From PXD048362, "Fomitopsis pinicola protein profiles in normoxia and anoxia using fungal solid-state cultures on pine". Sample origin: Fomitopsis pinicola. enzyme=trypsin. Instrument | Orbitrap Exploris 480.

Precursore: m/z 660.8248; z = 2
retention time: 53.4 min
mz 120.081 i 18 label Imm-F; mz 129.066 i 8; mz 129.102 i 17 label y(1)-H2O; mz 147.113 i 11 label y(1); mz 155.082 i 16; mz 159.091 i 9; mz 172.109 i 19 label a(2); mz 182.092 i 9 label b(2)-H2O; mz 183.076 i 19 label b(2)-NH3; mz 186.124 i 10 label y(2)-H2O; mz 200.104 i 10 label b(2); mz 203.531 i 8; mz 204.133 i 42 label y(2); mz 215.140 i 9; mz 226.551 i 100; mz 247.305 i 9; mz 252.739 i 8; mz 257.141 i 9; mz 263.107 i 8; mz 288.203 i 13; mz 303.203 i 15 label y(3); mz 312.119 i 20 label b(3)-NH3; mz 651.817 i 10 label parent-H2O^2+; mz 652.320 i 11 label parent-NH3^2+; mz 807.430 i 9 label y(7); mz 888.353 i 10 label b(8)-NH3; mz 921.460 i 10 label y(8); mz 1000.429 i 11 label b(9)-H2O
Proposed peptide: QAEANFDELVGK
ID confidence: high
Chemical formula: C57H89N15O21; Error: -0.5 ppm; Intensity explained: 56%; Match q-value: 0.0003; From protein: Carnitine O-acetyltransferase, mitochondrial (FOMPIDRAFT_1025351, S8DZF3); Position in protein: 387-398; Order taken from the database: Q1-A2, E3-A4, F6-L9